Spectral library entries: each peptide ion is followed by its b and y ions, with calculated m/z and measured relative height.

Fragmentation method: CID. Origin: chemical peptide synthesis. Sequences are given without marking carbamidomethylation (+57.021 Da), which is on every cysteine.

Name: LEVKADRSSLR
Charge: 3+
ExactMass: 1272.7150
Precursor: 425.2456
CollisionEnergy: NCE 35
masses: [175.119, 243.134, 309.688, 367.201, 402.720, 462.267, 466.767, 516.301, 550.309, 580.823, 656.361]
heights: [0.01, 0.09, 0.08, 0.02, 0.08, 0.01, 0.20, 1.00, 0.01, 0.14, 0.01]
annotation: ["y1+", "b2+", "y5++", "y6++", "y7++", "y4+", "y8++", "y9++", "b10++", "y10++", "b6+"]

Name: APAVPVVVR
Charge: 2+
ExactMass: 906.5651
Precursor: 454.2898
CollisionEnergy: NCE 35
masses: [169.097, 240.134, 285.192, 339.203, 418.771, 569.377, 668.445, 739.482]
heights: [0.06, 0.09, 0.07, 0.50, 0.24, 1.00, 0.06, 0.13]
annotation: ["b2+", "b3+", "y5++", "b4+", "y8++", "y5+", "y6+", "y7+"]

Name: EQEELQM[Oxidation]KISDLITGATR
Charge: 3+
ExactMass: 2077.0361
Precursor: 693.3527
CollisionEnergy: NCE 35
masses: [258.108, 276.167, 347.204, 387.151, 404.225, 505.273, 516.194, 573.279, 587.843, 616.795, 618.357, 629.278, 661.361, 674.308, 725.390, 730.851, 731.441, 757.336, 781.932, 787.393, 837.916, 846.468, 866.427, 901.946, 904.372, 910.975, 933.500, 952.469, 1032.467, 1046.584, 1145.551]
heights: [0.01, 0.05, 0.07, 0.04, 0.74, 1.00, 0.03, 0.10, 0.03, 0.09, 0.49, 0.08, 0.10, 0.26, 0.05, 0.27, 0.46, 0.04, 0.12, 0.58, 0.84, 0.17, 0.08, 0.14, 0.04, 0.07, 0.30, 0.06, 0.02, 0.02, 0.02]
annotation: ["b2+", "y2+", "y3+", "b3+", "y4+", "y5+", "b4+", "b9++", "y11++", "b10++", "y6+", "b5+", "y12++", "b11++", "y13++", "b12++", "y7+", "b6+", "y14++", "b13++", "b14++", "y8+", "b15++", "b16++", "b7+", "y16++", "y9+", "b17++", "b8+", "y10+", "b9+"]

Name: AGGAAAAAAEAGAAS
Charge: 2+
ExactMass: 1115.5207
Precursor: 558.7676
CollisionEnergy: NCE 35
masses: [177.087, 257.124, 305.146, 328.162, 376.183, 399.199, 470.236, 505.225, 541.273, 576.262, 612.310, 647.299, 718.337, 741.353, 789.374, 812.390, 860.411, 869.411, 940.448, 1011.485]
heights: [0.06, 0.03, 0.06, 0.10, 0.23, 0.19, 1.00, 0.39, 0.64, 0.58, 0.29, 0.39, 0.23, 0.35, 0.10, 0.19, 0.06, 0.10, 0.61, 0.10]
annotation: ["y2+", "b4+", "y4+", "b5+", "y5+", "b6+", "b7+", "y6+", "b8+", "y7+", "b9+", "y8+", "y9+", "b10+", "y10+", "b11+", "y11+", "b12+", "b13+", "b14+"]

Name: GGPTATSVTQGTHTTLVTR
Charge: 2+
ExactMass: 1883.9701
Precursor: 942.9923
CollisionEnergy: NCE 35
masses: [375.235, 384.188, 485.235, 488.319, 589.367, 657.362, 671.336, 690.414, 699.336, 700.878, 751.402, 772.384, 786.921, 827.473, 855.936, 885.971, 900.442, 914.482, 928.521, 957.464, 985.543, 1058.511, 1113.601, 1195.570, 1214.649, 1296.618, 1313.717, 1397.666, 1400.749, 1501.797, 1510.750, 1572.834, 1609.818]
heights: [0.06, 0.04, 0.03, 0.07, 0.16, 0.02, 0.07, 0.19, 0.02, 0.05, 0.07, 0.05, 0.11, 0.27, 0.02, 0.19, 0.10, 0.04, 0.14, 0.02, 0.69, 0.02, 0.35, 0.12, 1.00, 0.10, 0.33, 0.08, 0.32, 0.32, 0.11, 0.06, 0.17]
annotation: ["y3+", "b5+", "b6+", "y4+", "y5+", "y12++", "b8+", "y6+", "b15++", "y13++", "y14++", "b9+", "y15++", "y7+", "b18++", "y17++", "b10+", "y18++", "y8+", "b11+", "y9+", "b12+", "y10+", "b13+", "y11+", "b14+", "y12+", "b15+", "y13+", "y14+", "b16+", "y15+", "b17+"]

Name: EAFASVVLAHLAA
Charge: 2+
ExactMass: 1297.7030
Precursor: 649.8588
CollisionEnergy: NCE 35
masses: [274.176, 411.235, 419.193, 482.272, 506.225, 513.274, 549.819, 569.816, 585.338, 595.356, 605.293, 694.425, 704.361, 793.493, 817.445, 880.525, 888.483, 951.562, 1025.542, 1098.631, 1138.625]
heights: [0.01, 0.03, 0.01, 0.06, 0.02, 0.20, 0.02, 0.56, 0.04, 0.08, 1.00, 0.08, 0.03, 0.02, 0.03, 0.03, 0.03, 0.03, 0.10, 0.01, 0.06]
annotation: ["y3+", "y4+", "b4+", "y5+", "b5+", "b10++", "y11++", "b11++", "y12++", "y6+", "b6+", "y7+", "b7+", "y8+", "b8+", "y9+", "b9+", "y10+", "b10+", "y11+", "b11+"]

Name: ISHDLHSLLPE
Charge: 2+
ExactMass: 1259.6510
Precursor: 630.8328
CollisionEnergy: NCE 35
masses: [245.113, 358.197, 395.696, 452.238, 453.209, 462.245, 471.281, 508.780, 530.775, 557.306, 558.313, 566.293, 574.291, 695.372, 703.352, 790.384, 808.456, 903.468, 923.483, 1016.552, 1060.542, 1147.574]
heights: [0.53, 0.07, 0.01, 0.03, 0.02, 0.02, 0.02, 0.08, 0.08, 0.19, 0.05, 0.07, 0.14, 0.02, 0.04, 0.03, 0.02, 0.10, 0.01, 1.00, 0.03, 0.03]
annotation: ["y2+", "y3+", "b7++", "b8++", "b4+", "y8++", "y4+", "b9++", "y9++", "b10++", "y5+", "b5+", "y10++", "y6+", "b6+", "b7+", "y7+", "b8+", "y8+", "b9+", "y9+", "y10+"]

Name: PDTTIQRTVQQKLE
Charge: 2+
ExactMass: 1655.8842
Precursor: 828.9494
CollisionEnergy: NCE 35
masses: [314.135, 389.239, 415.182, 501.291, 517.298, 528.266, 570.804, 621.862, 634.833, 645.357, 656.325, 672.386, 698.881, 722.910, 744.425, 755.423, 780.423, 812.426, 845.473, 913.474, 1001.574, 1012.542, 1129.632, 1140.601, 1242.716, 1268.659, 1343.764, 1396.754]
heights: [0.03, 0.05, 0.02, 0.02, 0.05, 0.03, 0.05, 0.01, 0.19, 0.05, 0.03, 0.03, 0.40, 0.54, 0.05, 1.00, 0.06, 0.09, 0.03, 0.06, 0.07, 0.32, 0.09, 0.38, 0.06, 0.21, 0.01, 0.05]
annotation: ["b3+", "y3+", "b4+", "y8++", "y4+", "b5+", "b10++", "y10++", "b11++", "y5+", "b6+", "y11++", "b12++", "y12++", "y6+", "b13++", "y13++", "b7+", "y7+", "b8+", "y8+", "b9+", "y9+", "b10+", "y10+", "b11+", "y11+", "b12+"]